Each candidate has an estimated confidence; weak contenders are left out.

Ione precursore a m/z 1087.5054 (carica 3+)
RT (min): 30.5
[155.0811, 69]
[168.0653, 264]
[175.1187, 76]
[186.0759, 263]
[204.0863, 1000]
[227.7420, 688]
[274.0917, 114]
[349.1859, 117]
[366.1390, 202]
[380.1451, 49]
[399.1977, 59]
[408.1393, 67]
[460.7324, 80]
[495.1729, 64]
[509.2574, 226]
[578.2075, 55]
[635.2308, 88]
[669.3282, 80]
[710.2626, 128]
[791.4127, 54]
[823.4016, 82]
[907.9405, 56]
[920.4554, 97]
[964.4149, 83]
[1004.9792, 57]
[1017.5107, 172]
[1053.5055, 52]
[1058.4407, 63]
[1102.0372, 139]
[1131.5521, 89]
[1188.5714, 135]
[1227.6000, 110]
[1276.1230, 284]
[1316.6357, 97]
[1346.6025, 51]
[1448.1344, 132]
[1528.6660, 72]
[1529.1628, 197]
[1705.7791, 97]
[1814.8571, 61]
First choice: [Acetyl]-SDYSTGGPPPGPPPPAGGGGGAAGAGGGPPPGPPGAGDR (90%)
Modified residues: acetylation on the N-terminus
Chemical formula: C140H206N42O49
Theoretical neutral mass: 3259.4919 Da
Intensity explained: 43%
Neutral mass: 3259.494 Da
Stretches of unproven order: S1-Y3, T5-G7, P9-G11, A16-A23, G24-A25, P31-G32, P33-D38
Fragment assignments:
[155.0811, 69] [internal GP]
[168.0653, 264] [none]
[175.1187, 76] [y1]
[186.0759, 263] [none]
[204.0863, 1000] [none]
[227.7420, 688] [none]
[274.0917, 114] [none]
[349.1859, 117] [internal GPPP]
[366.1390, 202] [none]
[380.1451, 49] [a3]
[399.1977, 59] [none]
[408.1393, 67] [b3]
[460.7324, 80] [y10++]
[495.1729, 64] [b4]
[509.2574, 226] [y11++]
[578.2075, 55] [b5-H2O]
[635.2308, 88] [b6-H2O]
[669.3282, 80] [y7]
[710.2626, 128] [b7]
[791.4127, 54] [none]
[823.4016, 82] [y9]
[907.9405, 56] [none]
[920.4554, 97] [y10]
[964.4149, 83] [none]
[1004.9792, 57] [y26++]
[1017.5107, 172] [y11]
[1053.5055, 52] [y27++]
[1058.4407, 63] [b11]
[1102.0372, 139] [y28++]
[1131.5521, 89] [y13]
[1188.5714, 135] [y14]
[1227.6000, 110] [y31++]
[1276.1230, 284] [y32++]
[1316.6357, 97] [y16]
[1346.6025, 51] [none]
[1448.1344, 132] [none]
[1528.6660, 72] [none]
[1529.1628, 197] [none]
[1705.7791, 97] [none]
[1814.8571, 61] [y24]

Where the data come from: Digestion protease: trypsin. Ion dissociation was performed by HCD.